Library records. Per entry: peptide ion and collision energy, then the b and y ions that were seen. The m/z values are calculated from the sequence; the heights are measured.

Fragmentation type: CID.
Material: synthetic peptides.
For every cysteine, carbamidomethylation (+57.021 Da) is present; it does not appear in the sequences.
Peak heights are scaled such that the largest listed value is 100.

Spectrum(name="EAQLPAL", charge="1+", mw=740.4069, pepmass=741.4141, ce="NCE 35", msms=[(300.192, 46.0, "y(3)"), (329.146, 32.0, "b(3)"), (413.276, 10.0, "y(4)"), (442.230, 100.0, "b(4)"), (539.282, 5.0, "b(5)"), (610.320, 25.0, "b(6)")])

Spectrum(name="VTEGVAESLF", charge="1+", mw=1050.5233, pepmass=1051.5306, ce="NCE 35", msms=[(387.187, 2.4, "b(4)"), (486.256, 7.2, "b(5)"), (557.293, 8.4, "b(6)"), (566.282, 3.6, "y(5)"), (686.336, 26.5, "b(7)"), (722.372, 6.0, "y(7)"), (773.368, 18.1, "b(8)"), (851.415, 9.6, "y(8)"), (886.452, 100.0, "b(9)")])

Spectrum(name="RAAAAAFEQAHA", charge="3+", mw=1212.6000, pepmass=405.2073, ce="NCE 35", msms=[(185.614, 1.0, "b(4)++"), (213.608, 6.0, "y(4)++"), (221.132, 2.0, "b(5)++"), (227.114, 6.0, "y(2)"), (228.146, 4.0, "b(2)"), (256.651, 21.0, "b(6)++"), (278.130, 14.0, "y(5)++"), (298.151, 23.0, "y(3)"), (299.183, 5.0, "b(3)"), (330.185, 74.0, "b(7)++"), (351.664, 100.0, "y(6)++"), (370.220, 11.0, "b(4)"), (387.182, 25.0, "y(7)++"), (394.706, 67.0, "b(8)++"), (422.701, 3.0, "y(8)++"), (426.210, 42.0, "y(4)"), (441.257, 17.0, "b(5)"), (458.220, 2.0, "y(9)++"), (458.735, 34.0, "b(9)++"), (493.738, 2.0, "y(10)++"), (494.254, 10.0, "b(10)++"), (512.294, 73.0, "b(6)"), (529.257, 6.0, "y(11)++"), (555.252, 70.0, "y(5)"), (562.783, 15.0, "b(11)++"), (659.362, 19.0, "b(7)"), (702.321, 13.0, "y(6)"), (788.405, 2.0, "b(8)")])

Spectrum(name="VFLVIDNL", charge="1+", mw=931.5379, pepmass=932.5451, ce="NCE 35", msms=[(360.228, 42.2, "b(3)"), (459.297, 61.1, "b(4)"), (474.256, 31.1, "y(4)"), (572.381, 67.8, "b(5)"), (573.324, 32.2, "y(5)"), (686.408, 45.6, "y(6)"), (687.408, 75.5, "b(6)"), (801.451, 100.0, "b(7)"), (833.477, 11.1, "y(7)")])

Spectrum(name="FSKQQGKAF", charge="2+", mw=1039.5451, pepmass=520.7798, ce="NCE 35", msms=[(166.086, 11.0, "y(1)"), (235.108, 2.0, "b(2)"), (237.123, 17.0, "y(2)"), (275.653, 8.0, "y(5)++"), (310.164, 2.0, "b(5)++"), (363.203, 2.0, "b(3)"), (365.218, 5.0, "y(3)"), (402.722, 6.0, "b(7)++"), (403.730, 2.0, "y(7)++"), (422.240, 10.0, "y(4)"), (438.240, 100.0, "b(8)++"), (447.246, 14.0, "y(8)++"), (491.261, 5.0, "b(4)"), (550.298, 4.0, "y(5)"), (619.320, 7.0, "b(5)"), (676.341, 13.0, "b(6)"), (678.357, 3.0, "y(6)"), (804.436, 36.0, "b(7)"), (875.473, 5.0, "b(8)"), (893.484, 2.0, "y(8)")])

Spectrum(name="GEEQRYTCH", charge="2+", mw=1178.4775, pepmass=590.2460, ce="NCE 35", msms=[(187.071, 4.0, "b(2)"), (316.114, 14.0, "b(3)"), (417.155, 8.0, "y(3)"), (432.693, 48.0, "y(6)++"), (444.173, 4.0, "b(4)"), (497.214, 61.0, "y(7)++"), (512.711, 42.0, "b(8)++"), (561.735, 9.0, "y(8)++"), (580.218, 26.0, "y(4)"), (600.274, 21.0, "b(5)"), (736.320, 18.0, "y(5)"), (763.337, 39.0, "b(6)"), (864.385, 59.0, "b(7)"), (993.421, 6.0, "y(7)"), (1024.415, 100.0, "b(8)")])

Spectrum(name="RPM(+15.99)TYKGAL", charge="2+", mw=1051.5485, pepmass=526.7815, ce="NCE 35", msms=[(254.161, 9.7, "b(2)"), (260.160, 6.5, "y(3)"), (388.255, 12.9, "y(4)"), (397.205, 6.5, "b(6)++"), (401.197, 6.5, "b(3)"), (425.716, 22.6, "b(7)++"), (461.234, 100.0, "b(8)++"), (502.244, 9.7, "b(4)"), (665.308, 51.6, "b(5)"), (793.403, 51.6, "b(6)"), (850.424, 6.5, "b(7)")])

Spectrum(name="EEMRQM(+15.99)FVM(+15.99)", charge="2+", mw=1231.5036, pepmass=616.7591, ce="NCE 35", msms=[(259.092, 3.6, "b(2)"), (265.122, 38.5, "y(2)"), (390.133, 1.2, "b(3)"), (412.190, 33.7, "y(3)"), (484.702, 8.4, "b(7)++"), (487.716, 9.6, "y(7)++"), (534.236, 36.1, "b(8)++"), (546.234, 7.2, "b(4)"), (552.238, 2.4, "y(8)++"), (559.225, 14.5, "y(4)"), (674.293, 8.4, "b(5)"), (687.284, 8.4, "y(5)"), (821.328, 25.3, "b(6)"), (843.385, 15.7, "y(6)"), (968.396, 30.1, "b(7)"), (974.426, 12.0, "y(7)"), (1067.465, 100.0, "b(8)")])

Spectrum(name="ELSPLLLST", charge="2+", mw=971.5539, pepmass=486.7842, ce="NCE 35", msms=[(207.098, 18.8, "y(2)"), (243.134, 7.1, "b(2)"), (320.182, 47.1, "y(3)"), (330.166, 8.2, "b(3)"), (427.219, 51.8, "b(4)"), (433.266, 10.6, "y(4)"), (540.303, 11.8, "b(5)"), (546.350, 4.7, "y(5)"), (643.403, 23.5, "y(6)"), (653.387, 100.0, "b(6)"), (730.435, 5.9, "y(7)"), (766.471, 70.6, "b(7)"), (853.503, 20.0, "b(8)")])